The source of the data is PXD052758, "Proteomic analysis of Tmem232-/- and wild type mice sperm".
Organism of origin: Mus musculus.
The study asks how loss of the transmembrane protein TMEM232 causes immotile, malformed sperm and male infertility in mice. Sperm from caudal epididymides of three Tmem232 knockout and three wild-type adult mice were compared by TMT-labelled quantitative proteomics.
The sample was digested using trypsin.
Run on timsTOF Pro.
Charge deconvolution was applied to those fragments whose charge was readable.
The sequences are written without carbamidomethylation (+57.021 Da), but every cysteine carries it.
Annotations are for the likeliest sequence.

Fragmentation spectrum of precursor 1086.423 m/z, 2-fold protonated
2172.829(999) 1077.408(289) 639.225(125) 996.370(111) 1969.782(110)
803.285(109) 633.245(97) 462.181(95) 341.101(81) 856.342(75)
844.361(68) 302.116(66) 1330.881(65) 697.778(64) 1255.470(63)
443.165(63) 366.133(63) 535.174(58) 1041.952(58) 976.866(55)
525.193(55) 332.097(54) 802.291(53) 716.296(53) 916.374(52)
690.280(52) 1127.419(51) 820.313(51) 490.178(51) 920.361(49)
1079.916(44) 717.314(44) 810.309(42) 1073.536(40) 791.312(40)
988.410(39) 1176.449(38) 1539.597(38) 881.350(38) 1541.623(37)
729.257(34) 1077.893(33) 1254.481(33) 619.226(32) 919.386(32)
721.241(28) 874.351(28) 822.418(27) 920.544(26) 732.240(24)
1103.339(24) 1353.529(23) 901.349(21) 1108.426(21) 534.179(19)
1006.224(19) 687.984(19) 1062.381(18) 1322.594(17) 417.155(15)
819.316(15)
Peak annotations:
639.225	y5
881.350	y7
996.370	y8
1254.481	y10
1353.529	y11
1539.597	y13
1969.782	y17
462.181	b4
633.245	b6
690.280	b7
819.316	b8
1176.449	b11
619.226	y10-NH3²⁺
976.866	y17-NH3²⁺
802.291	b8-NH3
901.349	b9-NH3
1077.408	p-H2O²⁺
1077.893	p-NH3²⁺
Top hit: MAVCGNGEVEEDEICDCGK, probability 0.99
Formula: C83H134N24O36S4 | Calculated monoisotopic mass: 2170.8275 Da | Backbone bonds with an ion: 9 of 18 | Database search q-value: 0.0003 | Order taken from the database: M1-A2, V3-C4, G5-N6, E13-I14, C15-K19